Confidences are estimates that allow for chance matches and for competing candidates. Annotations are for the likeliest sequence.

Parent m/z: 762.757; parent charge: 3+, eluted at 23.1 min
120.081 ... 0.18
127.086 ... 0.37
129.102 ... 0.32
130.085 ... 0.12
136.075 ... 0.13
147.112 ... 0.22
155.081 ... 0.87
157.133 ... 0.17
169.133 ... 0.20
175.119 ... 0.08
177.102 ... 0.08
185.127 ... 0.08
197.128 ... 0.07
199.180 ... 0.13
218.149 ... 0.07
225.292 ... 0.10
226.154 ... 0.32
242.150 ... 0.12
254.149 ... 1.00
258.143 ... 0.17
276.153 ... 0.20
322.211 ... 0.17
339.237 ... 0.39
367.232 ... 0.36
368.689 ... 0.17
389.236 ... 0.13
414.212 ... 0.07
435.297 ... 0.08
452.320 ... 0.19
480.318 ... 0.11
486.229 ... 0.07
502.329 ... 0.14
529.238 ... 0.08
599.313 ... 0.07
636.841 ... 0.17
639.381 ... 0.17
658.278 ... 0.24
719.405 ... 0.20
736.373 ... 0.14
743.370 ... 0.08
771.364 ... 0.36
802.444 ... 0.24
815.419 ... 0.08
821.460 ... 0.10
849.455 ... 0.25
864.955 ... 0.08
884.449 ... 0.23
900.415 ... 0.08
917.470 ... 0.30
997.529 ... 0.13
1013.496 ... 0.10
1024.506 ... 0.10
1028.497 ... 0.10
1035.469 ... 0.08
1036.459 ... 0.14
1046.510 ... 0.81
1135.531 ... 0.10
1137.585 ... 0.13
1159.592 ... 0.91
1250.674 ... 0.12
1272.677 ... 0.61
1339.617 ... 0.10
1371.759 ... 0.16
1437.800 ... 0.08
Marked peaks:
y1 147.112
y2 218.149
y13 1437.800
y13(2+) 719.405
b4 486.229
b5 599.313
b6 736.373
b6(2+) 368.689
b7 849.455
b14(2+) 815.419
b15(2+) 864.955
y1-H2O 129.102
y1-NH3 130.085
b3-H2O(2+) 177.102
a7 821.460
Candidates:
* DRVDLHLPGQQQELVIQVAK (0.90)
Mods: none; Molecular formula: C100H168N30O31; Calculated mass: 2285.2492 Da; Matched intensity: 15%; Cleavages seen: 8 of 19; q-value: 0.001

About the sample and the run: The biological material was derived from Arabidopsis thaliana. Conditions of this sample: material: anthers; time: flower stage 12-15; extract: immunoprecipitate. Proteins were cut into peptides with trypsin. Measured on LTQ (HCD).